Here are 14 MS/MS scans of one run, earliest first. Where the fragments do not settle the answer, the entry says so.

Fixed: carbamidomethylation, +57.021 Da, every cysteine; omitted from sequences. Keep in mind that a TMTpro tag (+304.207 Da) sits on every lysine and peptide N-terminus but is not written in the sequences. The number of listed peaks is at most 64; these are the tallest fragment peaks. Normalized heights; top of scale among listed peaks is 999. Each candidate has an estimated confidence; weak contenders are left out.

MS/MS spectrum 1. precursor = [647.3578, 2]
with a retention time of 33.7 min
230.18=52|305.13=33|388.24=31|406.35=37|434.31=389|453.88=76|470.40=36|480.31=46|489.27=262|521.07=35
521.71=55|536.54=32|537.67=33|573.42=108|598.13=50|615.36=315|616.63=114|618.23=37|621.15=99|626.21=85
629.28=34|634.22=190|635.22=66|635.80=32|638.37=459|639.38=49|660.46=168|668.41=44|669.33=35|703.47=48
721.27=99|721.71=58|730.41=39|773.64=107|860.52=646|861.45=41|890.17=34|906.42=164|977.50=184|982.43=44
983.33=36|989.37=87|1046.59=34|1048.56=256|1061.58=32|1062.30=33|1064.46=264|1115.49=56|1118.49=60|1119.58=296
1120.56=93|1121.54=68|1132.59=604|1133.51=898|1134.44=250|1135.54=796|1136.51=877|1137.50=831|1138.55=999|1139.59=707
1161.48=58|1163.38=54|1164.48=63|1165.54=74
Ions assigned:
  388.24 y4
  573.42 y6
  660.46 y7
  773.64 y8
  860.52 y9
  434.31 b1
  634.22 b3
  721.27 b4
  906.42 b6
  977.50 b7
  1048.56 b8
  1119.58 b9
  703.47 b4-H2O
  406.35 a1
  638.37 p-H2O++
  635.22 b3 isotope
  861.45 y9 isotope
  1120.56 b9 isotope
Suggested sequence: ESLSGQAAAR (99%)
Elemental formula: C47[13C]7H93N15[15N]2O19; Calculated mass: 1292.7009 Da; Bonds covered: 8 of 9; Protein match: Cytochrome b-c1 complex subunit Rieske, mitochondrial (Uqcrfs1, Q9CR68); Precursor neutral mass: 1292.701 Da; Order taken from the database: G5-Q6

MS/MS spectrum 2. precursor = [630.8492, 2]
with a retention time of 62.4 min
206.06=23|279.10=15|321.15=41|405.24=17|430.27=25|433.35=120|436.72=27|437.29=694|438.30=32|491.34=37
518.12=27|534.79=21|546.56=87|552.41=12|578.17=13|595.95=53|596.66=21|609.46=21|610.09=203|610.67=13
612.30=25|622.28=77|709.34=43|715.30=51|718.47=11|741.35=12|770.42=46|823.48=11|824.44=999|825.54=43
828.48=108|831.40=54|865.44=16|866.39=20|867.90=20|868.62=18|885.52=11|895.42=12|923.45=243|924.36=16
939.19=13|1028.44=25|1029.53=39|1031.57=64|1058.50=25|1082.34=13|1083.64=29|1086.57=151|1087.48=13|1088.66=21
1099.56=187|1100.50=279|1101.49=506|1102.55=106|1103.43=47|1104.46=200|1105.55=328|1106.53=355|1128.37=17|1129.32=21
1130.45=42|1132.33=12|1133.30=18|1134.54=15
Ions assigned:
  437.29 y3
  715.30 y5
  828.48 y6
  433.35 b1
  546.56 b2
  709.34 b3
  824.44 b4
  923.45 b5
  1086.57 b6
  321.15 y2-NH3
  1058.50 a6
  438.30 y3 isotope
  825.54 b4 isotope
  924.36 b5 isotope
  1087.48 b6 isotope
Suggested sequence: QIYDVYR (99%)
Elemental formula: C52[13C]7H90N12[15N]2O16; Calculated mass: 1259.6835 Da; Bonds covered: 6 of 6; Precursor neutral mass: 1259.684 Da; Cleavage: one end was not made by the enzyme; Order taken from the database: none

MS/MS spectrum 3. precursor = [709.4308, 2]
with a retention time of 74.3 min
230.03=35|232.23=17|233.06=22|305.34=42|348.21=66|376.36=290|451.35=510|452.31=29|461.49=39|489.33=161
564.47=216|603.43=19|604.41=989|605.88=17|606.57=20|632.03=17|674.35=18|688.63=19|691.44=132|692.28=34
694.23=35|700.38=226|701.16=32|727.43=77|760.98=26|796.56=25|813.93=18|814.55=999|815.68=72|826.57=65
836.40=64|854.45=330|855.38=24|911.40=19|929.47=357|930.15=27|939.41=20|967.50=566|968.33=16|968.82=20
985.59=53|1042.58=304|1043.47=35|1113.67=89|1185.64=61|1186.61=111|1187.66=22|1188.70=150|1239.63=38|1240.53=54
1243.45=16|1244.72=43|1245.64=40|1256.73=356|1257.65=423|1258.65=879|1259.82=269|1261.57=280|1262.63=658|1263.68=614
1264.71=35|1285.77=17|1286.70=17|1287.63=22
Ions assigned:
  451.35 y1
  564.47 y2
  727.43 y3
  814.55 y4
  929.47 y5
  1042.58 y6
  376.36 b1
  489.33 b2
  604.41 b3
  691.44 b4
  854.45 b5
  967.50 b6
  796.56 y4-H2O
  836.40 b5-H2O
  348.21 a1
  461.49 a2
  826.57 a5
  700.38 p-H2O++
  452.31 y1 isotope
  692.28 b4 isotope
  815.68 y4 isotope
  855.38 b5 isotope
  968.33 b6 isotope
  1043.47 y6 isotope
Suggested sequence: AIDSYIK (99%)
Elemental formula: C53[13C]14H110N10[15N]4O18; Calculated mass: 1416.8474 Da; Bonds covered: 6 of 6; Precursor neutral mass: 1416.847 Da; Cleavage: one end was not made by the enzyme; Order taken from the database: none

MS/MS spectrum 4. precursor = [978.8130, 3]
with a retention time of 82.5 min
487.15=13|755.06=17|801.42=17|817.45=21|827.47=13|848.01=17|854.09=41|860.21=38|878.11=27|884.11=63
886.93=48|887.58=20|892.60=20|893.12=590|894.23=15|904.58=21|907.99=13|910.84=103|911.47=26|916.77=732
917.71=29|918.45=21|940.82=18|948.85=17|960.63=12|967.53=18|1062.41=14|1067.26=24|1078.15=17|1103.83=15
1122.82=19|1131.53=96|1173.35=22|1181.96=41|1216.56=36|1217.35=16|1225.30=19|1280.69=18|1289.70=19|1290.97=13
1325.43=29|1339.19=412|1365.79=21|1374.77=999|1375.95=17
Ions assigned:
  1131.53 b16++
  1181.96 b17++
  1339.19 b20++
  1374.77 b21++
  1216.56 b18-H2O++
  1365.79 b21-H2O++
  916.77 y15++ or b6
Suggested sequence: NPLGDDDASATAS(+79.97)KTETSQVAPA (35%); alternatively NPLGDDDAS(+79.97)ATASKTETSQVAPA (25%); alternatively NPLGDDDASAT(+79.97)ASKTETSQVAPA (20%); alternatively NPLGDDDASATASKT(+79.97)ETSQVAPA (5%)
Positional isomers that this scan does not fully resolve.
Protein match: Rhodopsin (Rho, P15409); Precursor neutral mass: 2933.417 Da

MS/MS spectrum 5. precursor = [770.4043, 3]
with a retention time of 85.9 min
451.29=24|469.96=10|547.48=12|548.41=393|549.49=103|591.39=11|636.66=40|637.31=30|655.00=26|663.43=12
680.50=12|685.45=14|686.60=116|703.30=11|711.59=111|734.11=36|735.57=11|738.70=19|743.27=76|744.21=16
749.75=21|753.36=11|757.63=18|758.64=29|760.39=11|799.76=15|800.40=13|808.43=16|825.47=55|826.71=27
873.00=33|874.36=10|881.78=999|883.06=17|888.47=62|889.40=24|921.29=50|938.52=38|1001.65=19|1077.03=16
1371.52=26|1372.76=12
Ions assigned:
  451.29 y1
  548.41 y2
  825.47 y4
  938.52 y5
  711.59 y10++
  760.39 b3
  888.47 b4
  636.66 b8++
  1371.52 b9
  686.60 b9++
  881.78 b12++
  549.49 y2 isotope
  889.40 b4 isotope
Suggested sequence: YYEQPDN(+0.98)GVLNYPK (98%)
Elemental formula: C94[13C]14H159N19[15N]4O32; Calculated mass: 2308.1873 Da; Bonds covered: 7 of 13; Protein match: Sodium/potassium-transporting ATPase subunit beta-2 (Atp1b2, P14231); Precursor neutral mass: 2308.191 Da; Order taken from the database: Y1-E3, P5-G8, N11-Y12

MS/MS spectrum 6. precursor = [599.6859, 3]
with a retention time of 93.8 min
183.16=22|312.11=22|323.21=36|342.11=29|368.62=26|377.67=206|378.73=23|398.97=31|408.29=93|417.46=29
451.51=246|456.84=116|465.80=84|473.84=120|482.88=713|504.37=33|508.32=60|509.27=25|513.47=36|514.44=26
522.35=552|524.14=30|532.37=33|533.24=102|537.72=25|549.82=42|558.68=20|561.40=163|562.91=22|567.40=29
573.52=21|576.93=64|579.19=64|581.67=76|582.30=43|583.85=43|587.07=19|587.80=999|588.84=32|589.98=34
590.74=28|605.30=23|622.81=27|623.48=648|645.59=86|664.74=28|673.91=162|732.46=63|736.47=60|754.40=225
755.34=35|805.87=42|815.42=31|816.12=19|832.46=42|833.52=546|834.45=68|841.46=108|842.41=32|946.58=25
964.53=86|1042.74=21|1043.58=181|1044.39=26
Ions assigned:
  451.51 y1
  508.32 y2
  623.48 y3
  754.40 y4
  377.67 y4++
  964.53 y6
  482.88 y6++
  533.24 y7++
  576.93 y8++
  532.37 b2
  732.46 b4
  833.52 b5
  417.46 b5++
  465.80 b6++
  1043.58 b7
  522.35 b7++
  587.80 b8++
  645.59 b9++
  673.91 b10++
  408.29 b5-H2O++
  456.84 b6-H2O++
  504.37 a2
  509.27 y2 isotope
  755.34 y4 isotope
  834.45 b5 isotope
  1044.39 b7 isotope
Suggested sequence: NILSTPIMN(+0.98)GK (98%)
Elemental formula: C67[13C]14H139N15[15N]4O23S; Calculated mass: 1796.0363 Da; Bonds covered: 9 of 10; Protein match: Rod cGMP-specific 3',5'-cyclic phosphodiesterase subunit beta (Pde6b, P23440); Precursor neutral mass: 1796.036 Da; Order taken from the database: N1-I2

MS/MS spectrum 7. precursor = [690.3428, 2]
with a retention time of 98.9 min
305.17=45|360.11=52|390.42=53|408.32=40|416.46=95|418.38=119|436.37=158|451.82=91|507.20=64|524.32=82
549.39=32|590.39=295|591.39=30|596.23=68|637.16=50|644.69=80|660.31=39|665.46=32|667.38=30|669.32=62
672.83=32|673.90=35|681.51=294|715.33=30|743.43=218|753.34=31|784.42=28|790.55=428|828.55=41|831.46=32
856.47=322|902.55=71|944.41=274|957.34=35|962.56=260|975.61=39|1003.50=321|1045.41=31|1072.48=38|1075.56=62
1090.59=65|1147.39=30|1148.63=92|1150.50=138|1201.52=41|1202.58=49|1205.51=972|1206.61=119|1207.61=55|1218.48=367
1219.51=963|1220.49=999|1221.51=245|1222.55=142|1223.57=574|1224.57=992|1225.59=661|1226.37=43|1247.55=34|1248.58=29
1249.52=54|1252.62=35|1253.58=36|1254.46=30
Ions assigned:
  524.32 y4
  784.42 y6
  944.41 y7
  436.37 b1
  596.23 b2
  743.43 b3
  856.47 b4
  1003.50 b5
  1090.59 b6
  1205.51 b7
  360.11 y3-NH3
  507.20 y4-NH3
  1072.48 b6-H2O
  408.32 a1
  715.33 a3
  828.55 a4
  975.61 a5
  681.51 p-H2O++
  1206.61 b7 isotope
Suggested sequence: MCFLFSDR (99%)
Elemental formula: C55[13C]7H95N13[15N]2O16S2; Calculated mass: 1378.6698 Da; Bonds covered: 7 of 7; Protein match: Adenylosuccinate lyase (Adsl, P54822); Precursor neutral mass: 1378.671 Da; Cleavage: one end was not made by the enzyme; Order taken from the database: none

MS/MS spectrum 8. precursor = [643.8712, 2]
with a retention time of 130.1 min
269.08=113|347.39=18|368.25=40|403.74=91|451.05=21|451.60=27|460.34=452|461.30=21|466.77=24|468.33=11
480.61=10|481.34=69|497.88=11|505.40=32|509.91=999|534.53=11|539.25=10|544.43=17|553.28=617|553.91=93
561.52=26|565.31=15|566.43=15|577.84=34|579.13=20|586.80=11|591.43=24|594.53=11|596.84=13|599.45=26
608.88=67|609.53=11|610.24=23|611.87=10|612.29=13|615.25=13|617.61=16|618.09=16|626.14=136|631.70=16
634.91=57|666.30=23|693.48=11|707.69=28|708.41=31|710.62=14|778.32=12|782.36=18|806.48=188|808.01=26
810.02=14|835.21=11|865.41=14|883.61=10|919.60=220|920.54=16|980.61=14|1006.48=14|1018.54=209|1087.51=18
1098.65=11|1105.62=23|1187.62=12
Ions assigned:
  269.08 y2
  368.25 y3
  481.34 y4
  505.40 b2
  806.48 b5
  919.60 b6
  1018.54 b7
  1105.62 b8
  634.91 p-H2O++
  920.54 b6 isotope
Suggested sequence: TVMGILVSY (98%)
Elemental formula: C53[13C]7H100N10[15N]2O16S; Calculated mass: 1285.7277 Da; Bonds covered: 5 of 8; Protein match: S-arrestin (Sag, P20443); Precursor neutral mass: 1285.728 Da; Cleavage: one end was not made by the enzyme; Order taken from the database: T1-V2, M3-I5

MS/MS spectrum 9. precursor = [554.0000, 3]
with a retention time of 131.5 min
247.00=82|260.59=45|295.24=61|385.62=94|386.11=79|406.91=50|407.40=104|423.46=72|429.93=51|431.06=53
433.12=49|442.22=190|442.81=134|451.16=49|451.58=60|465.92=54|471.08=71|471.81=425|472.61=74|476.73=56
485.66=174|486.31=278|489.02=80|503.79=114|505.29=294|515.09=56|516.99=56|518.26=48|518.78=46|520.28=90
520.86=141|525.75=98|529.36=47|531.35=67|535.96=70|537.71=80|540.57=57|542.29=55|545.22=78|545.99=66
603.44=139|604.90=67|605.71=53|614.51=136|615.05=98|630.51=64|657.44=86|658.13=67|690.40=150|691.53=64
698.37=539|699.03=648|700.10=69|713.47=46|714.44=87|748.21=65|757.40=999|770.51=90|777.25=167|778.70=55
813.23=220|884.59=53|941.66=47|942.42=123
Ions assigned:
  247.00 y2
  603.44 y6
  690.40 y7
  657.44 b4
  770.51 b5
  486.31 b7++
  614.51 b10++
  757.40 b13++
  698.37 b12-H2O++
  691.53 y7 isotope
Suggested sequence: IAPALISSGISVVE (90%)
Elemental formula: C69[13C]7H131N15[15N]2O23; Calculated mass: 1658.9779 Da; Bonds covered: 7 of 13; Protein match: Gamma-enolase (Eno2, P17183); Precursor neutral mass: 1658.978 Da; Cleavage: one end was not made by the enzyme; Order taken from the database: I1-A4, I6-S7, G9-I10, S11-V12

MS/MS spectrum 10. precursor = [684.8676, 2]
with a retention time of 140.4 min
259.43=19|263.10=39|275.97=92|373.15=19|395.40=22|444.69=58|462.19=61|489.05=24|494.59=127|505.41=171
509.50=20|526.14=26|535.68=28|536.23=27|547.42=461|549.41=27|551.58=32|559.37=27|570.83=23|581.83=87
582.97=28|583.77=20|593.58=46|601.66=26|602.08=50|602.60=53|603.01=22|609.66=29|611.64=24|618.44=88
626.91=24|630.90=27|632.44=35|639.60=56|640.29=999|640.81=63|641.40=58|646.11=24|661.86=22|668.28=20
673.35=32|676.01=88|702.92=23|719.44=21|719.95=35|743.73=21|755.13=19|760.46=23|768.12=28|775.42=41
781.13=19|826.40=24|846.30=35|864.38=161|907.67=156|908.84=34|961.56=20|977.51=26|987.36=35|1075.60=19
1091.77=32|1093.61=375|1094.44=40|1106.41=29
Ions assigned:
  275.97 y2
  462.19 y3
  864.38 y7
  977.51 y8
  505.41 b2
  673.35 b4
  760.46 b5
  907.67 b6
  1093.61 b7
  846.30 y7-H2O
  1075.60 b7-H2O
  676.01 p-H2O++
  908.84 b6 isotope
  1094.44 b7 isotope
Suggested sequence: SIPASFWWA (99%)
Elemental formula: C62[13C]7H94N12[15N]2O15; Calculated mass: 1367.7199 Da; Bonds covered: 6 of 8; Precursor neutral mass: 1367.721 Da; Cleavage: one end was not made by the enzyme; Order taken from the database: P3-A4, W8-A9

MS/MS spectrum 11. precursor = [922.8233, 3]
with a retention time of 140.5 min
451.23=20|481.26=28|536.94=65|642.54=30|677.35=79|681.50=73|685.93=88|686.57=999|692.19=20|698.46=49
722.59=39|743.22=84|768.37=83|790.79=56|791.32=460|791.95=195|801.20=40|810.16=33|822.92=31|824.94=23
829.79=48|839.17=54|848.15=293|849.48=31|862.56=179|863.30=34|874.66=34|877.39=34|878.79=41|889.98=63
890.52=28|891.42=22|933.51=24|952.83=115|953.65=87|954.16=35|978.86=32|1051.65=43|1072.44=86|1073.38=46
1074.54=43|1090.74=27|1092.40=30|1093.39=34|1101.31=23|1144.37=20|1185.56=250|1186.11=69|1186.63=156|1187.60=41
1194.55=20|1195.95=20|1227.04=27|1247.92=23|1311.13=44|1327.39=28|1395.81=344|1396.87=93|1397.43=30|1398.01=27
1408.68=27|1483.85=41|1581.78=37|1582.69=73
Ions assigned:
  451.23 y1
  681.50 y3
  686.57 y9++
  743.22 y10++
  1581.78 y11
  791.32 y11++
  848.15 y12++
  952.83 y14++
  862.56 b5
  1072.44 b7
  1185.56 b8
  1395.81 b10
  698.46 b10++
  1483.85 y11-H3PO4
  1073.38 b7 isotope
  1396.87 b10 isotope
Suggested sequence: MESPIPILPLPT(+79.97)PDAETEK (80%); alternatively MESPIPILPLPTPDAET(+79.97)EK (5%)
Positional isomers that this scan does not fully resolve.
Precursor neutral mass: 2765.448 Da

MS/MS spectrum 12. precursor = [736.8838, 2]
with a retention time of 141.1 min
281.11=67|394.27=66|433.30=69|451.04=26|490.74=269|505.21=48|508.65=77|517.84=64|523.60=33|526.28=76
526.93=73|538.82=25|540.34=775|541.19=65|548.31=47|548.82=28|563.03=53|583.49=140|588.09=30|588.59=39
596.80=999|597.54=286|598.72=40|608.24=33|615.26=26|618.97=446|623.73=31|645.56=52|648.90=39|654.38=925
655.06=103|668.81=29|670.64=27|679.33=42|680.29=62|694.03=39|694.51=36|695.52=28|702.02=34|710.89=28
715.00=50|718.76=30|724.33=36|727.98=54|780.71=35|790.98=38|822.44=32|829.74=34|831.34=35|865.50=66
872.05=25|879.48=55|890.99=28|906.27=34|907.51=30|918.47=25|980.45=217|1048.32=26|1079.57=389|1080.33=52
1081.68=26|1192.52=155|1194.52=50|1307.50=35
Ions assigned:
  281.11 y2
  394.27 y3
  608.24 y5
  865.50 b5
  980.45 b6
  1079.57 b7
  1192.52 b8
Suggested sequence: FDLGQDVIDF (90%)
Elemental formula: C62[13C]7H102N12[15N]2O21; Calculated mass: 1471.7520 Da; Bonds covered: 4 of 9; Precursor neutral mass: 1471.753 Da; Cleavage: one end was not made by the enzyme; Order taken from the database: F1-Q5, D9-F10

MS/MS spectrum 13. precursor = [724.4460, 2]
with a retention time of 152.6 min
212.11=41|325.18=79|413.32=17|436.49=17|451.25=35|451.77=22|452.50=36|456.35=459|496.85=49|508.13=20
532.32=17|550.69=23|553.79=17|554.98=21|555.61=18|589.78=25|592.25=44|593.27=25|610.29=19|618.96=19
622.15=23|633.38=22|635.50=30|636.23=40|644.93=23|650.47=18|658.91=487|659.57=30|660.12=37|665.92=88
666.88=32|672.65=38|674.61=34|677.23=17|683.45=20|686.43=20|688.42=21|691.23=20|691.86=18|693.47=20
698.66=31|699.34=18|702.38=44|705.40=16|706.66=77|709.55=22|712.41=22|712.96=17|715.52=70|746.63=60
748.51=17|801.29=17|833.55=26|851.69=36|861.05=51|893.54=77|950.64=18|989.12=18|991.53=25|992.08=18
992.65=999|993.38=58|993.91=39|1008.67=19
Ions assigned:
  456.35 y4
  702.38 y6
  633.38 b4
  746.63 b5
  893.54 b6
  992.65 b7
  715.52 p-H2O++
Suggested sequence: ASGLLFVPNIL (55%)
Precursor neutral mass: 1446.877 Da

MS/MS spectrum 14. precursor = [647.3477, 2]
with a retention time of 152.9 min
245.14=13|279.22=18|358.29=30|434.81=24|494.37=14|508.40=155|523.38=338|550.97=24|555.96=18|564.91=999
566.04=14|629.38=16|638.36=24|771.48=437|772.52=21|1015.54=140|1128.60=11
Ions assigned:
  279.22 y2
  523.38 y4
  771.48 b4
  1015.54 b6
  508.40 b6++
  1128.60 b7
  638.36 p-H2O++
  772.52 b4 isotope
Suggested sequence: FSTMPFLF (80%)
Precursor neutral mass: 1292.681 Da

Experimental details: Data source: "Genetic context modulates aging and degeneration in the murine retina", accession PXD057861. organism=Mus musculus. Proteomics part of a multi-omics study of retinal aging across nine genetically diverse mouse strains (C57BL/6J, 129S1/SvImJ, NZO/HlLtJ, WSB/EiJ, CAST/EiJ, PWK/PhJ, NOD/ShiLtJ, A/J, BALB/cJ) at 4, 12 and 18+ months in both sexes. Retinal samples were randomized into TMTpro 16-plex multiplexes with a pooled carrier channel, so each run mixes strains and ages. Enzymatic digestion was performed using trypsin. Measured on Orbitrap Eclipse (CID). Expect fragment mass errors of up to 0.5 m/z.